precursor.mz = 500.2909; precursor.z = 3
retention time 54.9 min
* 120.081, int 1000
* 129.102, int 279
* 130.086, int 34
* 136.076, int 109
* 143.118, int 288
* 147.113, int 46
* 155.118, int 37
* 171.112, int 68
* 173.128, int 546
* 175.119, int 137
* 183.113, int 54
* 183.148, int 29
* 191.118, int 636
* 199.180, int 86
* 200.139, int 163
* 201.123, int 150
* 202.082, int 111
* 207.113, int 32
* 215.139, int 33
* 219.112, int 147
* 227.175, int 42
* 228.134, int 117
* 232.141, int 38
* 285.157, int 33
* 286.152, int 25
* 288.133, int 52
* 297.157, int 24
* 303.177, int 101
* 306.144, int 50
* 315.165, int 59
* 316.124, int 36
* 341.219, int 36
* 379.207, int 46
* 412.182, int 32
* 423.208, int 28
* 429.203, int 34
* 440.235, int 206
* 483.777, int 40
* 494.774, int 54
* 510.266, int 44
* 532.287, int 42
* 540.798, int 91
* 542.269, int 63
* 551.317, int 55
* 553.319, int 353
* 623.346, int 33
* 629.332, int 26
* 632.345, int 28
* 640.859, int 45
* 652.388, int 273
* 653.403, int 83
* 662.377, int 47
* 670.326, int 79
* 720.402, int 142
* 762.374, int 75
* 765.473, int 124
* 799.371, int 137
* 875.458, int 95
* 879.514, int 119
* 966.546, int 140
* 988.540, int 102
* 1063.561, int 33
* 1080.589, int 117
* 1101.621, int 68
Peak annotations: 147.113 -> y1 +K; 762.374 -> y6; 875.458 -> y7 +I; 988.540 -> y8 +L; 494.774 -> y8++; 1101.621 -> y9 +I; 551.317 -> y9++; 171.112 -> b2 +GL; 285.157 -> b3 +N; 129.102 -> y1-H2O; 130.086 -> y1-NH3; 143.118 -> a2
Ranking:
- GLNIILISRNEEK, probability 90%
Mods: none
Chemical formula: C65H115N19O21
Precursor error: -0.4 ppm
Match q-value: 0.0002
Source protein: Inactive hydroxysteroid dehydrogenase-like protein 1 (HSDL1, Q3SXM5)
Species: Homo sapiens
Precursor neutral mass: 1497.851 Da
Residues the ladder does not order: G1-L2, S8-E12

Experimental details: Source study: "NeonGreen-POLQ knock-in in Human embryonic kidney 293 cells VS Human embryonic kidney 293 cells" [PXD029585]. Organism: Homo sapiens. Experimental condition: strain: HEK-293T; material: nuclear extract; extract: mNeonGreen-Trap immunoprecipitation. Digested with trypsin. Spectra were acquired by HCD fragmentation; the instrument was Orbitrap Exploris 480.